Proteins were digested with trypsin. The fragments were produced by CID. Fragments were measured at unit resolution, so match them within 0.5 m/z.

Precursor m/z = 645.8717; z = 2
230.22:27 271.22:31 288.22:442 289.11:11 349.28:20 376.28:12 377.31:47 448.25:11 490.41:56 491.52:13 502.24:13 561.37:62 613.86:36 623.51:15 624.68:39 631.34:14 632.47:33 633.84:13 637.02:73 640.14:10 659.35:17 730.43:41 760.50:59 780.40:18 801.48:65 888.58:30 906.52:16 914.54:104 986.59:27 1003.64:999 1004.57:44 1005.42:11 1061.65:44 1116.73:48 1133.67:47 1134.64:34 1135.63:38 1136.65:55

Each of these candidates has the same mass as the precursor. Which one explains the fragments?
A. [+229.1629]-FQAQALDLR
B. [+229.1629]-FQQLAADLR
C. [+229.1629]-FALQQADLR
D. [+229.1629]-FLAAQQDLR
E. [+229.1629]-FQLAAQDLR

D = [+229.1629]-FLAAQQDLR. In terms of matched b and y ions, the counts are 6 for A, 7 for B, 9 for C, 13 for D and 7 for E.

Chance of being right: 99%
Assignments: 1003.64 -> b7, 288.22 -> y2, 914.54 -> y8, 637.02 -> parent-H2O^2, 801.48 -> y7, 561.37 -> b3, 760.50 -> b5, 490.41 -> b2, 1116.73 -> b8, 377.31 -> b1, 1004.57 -> b7 iso1, 730.43 -> y6, 632.47 -> b4, 271.22 -> y2-NH3, 888.58 -> b6, 986.59 -> b7-NH3, 349.28 -> a1, 491.52 -> b2 iso1